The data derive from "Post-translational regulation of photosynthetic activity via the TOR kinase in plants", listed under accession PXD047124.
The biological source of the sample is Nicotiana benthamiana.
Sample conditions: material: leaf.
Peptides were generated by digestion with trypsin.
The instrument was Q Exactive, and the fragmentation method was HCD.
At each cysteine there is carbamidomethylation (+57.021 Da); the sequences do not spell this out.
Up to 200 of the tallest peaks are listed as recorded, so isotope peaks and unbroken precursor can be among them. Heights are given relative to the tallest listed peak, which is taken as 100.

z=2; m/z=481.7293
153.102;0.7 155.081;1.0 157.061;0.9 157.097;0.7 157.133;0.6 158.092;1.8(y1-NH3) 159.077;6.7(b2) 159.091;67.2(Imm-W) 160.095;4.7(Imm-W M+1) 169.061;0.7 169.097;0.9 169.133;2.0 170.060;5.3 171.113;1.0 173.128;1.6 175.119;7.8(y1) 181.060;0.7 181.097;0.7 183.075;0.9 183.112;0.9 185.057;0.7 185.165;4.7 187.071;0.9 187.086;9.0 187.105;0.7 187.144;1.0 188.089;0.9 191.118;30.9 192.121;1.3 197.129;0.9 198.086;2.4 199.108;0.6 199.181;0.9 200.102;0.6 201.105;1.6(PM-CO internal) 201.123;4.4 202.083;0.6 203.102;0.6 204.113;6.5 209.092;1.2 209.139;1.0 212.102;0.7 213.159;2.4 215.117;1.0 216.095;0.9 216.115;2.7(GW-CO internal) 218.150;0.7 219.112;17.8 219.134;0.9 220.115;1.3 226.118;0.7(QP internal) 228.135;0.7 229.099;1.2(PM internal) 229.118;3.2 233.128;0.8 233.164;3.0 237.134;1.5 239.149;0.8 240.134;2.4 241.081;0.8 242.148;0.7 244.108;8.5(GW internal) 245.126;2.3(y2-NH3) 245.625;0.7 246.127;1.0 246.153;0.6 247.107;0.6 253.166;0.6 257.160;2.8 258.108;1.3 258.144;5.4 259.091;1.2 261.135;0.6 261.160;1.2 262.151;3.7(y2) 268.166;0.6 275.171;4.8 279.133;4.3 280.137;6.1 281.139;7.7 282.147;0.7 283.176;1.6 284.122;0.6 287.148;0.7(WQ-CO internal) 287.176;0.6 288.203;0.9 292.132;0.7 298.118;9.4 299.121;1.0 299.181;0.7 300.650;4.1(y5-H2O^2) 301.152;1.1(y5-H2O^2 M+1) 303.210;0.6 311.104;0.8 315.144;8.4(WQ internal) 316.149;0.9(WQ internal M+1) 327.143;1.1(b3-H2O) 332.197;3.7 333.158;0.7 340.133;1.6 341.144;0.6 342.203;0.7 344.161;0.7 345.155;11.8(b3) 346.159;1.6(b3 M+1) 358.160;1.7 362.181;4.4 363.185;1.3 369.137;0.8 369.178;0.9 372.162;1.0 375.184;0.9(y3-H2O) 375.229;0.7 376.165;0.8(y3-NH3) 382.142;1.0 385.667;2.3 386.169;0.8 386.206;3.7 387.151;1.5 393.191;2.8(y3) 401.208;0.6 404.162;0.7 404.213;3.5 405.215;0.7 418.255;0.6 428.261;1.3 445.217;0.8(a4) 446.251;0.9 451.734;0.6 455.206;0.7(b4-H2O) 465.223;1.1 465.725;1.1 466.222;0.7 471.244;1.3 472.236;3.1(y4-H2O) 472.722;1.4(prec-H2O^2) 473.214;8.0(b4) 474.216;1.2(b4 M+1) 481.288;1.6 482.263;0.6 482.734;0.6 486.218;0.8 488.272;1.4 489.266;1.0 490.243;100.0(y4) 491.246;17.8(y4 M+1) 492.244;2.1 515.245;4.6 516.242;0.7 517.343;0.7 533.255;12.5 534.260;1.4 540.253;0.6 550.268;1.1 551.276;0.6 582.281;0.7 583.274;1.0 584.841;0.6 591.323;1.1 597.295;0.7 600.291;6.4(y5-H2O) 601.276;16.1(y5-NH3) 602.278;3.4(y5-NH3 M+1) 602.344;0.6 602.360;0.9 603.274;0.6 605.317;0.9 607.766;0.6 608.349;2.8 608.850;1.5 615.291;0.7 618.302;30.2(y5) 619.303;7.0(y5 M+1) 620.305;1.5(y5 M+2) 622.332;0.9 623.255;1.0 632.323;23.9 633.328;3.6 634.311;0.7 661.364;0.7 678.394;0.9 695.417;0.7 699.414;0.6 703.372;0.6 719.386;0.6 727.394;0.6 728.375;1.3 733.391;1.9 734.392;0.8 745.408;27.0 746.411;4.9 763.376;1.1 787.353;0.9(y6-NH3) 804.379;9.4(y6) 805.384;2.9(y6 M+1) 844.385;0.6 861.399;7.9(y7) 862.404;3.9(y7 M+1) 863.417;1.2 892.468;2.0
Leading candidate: TGWQPMSR, 0.99
PTMs: none; Precursor error: +0.1 ppm; Intensity explained: 51%; Bonds covered: 7 of 7; Order not fixed by the main ion series: none